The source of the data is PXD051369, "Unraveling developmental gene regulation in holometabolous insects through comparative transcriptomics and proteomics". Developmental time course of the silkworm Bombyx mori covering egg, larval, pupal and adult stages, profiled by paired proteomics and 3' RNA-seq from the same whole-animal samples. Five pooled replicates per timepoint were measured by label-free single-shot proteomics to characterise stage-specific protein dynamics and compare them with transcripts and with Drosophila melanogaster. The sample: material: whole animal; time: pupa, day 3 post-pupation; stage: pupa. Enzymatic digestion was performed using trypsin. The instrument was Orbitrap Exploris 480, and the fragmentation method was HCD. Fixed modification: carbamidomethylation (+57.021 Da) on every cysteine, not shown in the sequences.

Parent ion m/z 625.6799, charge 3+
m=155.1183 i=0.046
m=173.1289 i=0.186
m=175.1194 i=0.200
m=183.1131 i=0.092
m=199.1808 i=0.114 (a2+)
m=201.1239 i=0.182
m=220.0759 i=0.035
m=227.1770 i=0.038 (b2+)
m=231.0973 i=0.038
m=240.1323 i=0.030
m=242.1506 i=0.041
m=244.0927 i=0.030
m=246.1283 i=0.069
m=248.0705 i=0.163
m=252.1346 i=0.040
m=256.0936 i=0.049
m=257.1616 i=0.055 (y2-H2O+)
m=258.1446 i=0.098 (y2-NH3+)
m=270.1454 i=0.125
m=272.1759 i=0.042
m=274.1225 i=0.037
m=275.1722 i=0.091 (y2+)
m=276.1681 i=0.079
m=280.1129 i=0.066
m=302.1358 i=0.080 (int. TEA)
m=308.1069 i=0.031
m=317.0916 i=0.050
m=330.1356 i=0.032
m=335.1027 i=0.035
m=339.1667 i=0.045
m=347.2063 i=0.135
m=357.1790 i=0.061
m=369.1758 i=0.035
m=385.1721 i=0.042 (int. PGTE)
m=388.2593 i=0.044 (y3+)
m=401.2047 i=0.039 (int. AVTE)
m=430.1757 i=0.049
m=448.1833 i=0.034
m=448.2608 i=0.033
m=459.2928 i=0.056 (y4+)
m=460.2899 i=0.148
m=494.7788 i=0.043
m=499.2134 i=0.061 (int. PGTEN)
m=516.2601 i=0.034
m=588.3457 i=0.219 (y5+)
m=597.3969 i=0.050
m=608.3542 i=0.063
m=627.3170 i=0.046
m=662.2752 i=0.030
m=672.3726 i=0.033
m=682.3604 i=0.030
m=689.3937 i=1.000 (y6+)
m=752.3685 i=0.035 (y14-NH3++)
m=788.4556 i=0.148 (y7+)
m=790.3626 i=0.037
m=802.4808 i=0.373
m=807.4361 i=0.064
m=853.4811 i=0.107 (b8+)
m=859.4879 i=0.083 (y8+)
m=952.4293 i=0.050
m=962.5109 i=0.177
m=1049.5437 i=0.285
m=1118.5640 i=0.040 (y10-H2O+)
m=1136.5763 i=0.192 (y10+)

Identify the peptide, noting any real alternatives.
LLKPGTENYAVTEAIQK
Probability: 0.99
Looks chimeric with: LSSCITQLATR [z=2] - y1+ 175.1194, b2+ 201.1239, y2+ 276.1681, y3+ 347.2063, y4+ 460.2899, y7+ 802.4808, y8+ 962.5109, y9+ 1049.5437